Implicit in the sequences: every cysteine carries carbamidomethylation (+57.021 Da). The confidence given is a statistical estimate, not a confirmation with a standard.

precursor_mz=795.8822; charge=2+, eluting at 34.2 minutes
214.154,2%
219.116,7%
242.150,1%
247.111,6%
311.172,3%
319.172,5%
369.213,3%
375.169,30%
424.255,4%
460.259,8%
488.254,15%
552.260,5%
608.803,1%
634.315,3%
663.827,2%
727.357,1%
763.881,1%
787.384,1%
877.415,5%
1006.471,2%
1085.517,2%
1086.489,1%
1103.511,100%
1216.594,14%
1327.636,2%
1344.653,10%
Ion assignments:
319.172: y3
634.315: y6
877.415: y8
1103.511: y10
552.260: y10(2+)
1216.594: y11
608.803: y11(2+)
1344.653: y12
247.111: b2
375.169: b3
488.254: b4
1086.489: y10-NH3
1327.636: y12-NH3
663.827: y12-H2O(2+)
311.172: b3-CH4SO
424.255: b4-CH4SO
219.116: a2
460.259: a4
763.881: precursor-CH4SO(2+)
214.154: int. QI-CO
242.150: int. QI
Proposed peptide: M[+15.9949]VQIPEGWSLDGSR
Confidence: 0.99
Monoisotopic mass: 1589.7508 Da | Explained intensity: 96% | Cleavages seen: 6 of 13 | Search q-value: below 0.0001 | Neutral mass: 1589.750 Da

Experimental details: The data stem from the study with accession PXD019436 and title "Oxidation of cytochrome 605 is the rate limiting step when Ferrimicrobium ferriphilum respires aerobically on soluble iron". Biological source: Ferrimicrobium acidiphilum DSM 19497. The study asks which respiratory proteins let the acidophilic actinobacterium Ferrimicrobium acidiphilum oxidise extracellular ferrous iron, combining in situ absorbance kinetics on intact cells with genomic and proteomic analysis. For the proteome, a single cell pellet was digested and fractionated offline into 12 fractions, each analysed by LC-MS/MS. Recorded for this sample: strain: DSM 19497; material: cells. Proteins were cut into peptides with trypsin. Acquired on Orbitrap Fusion with HCD.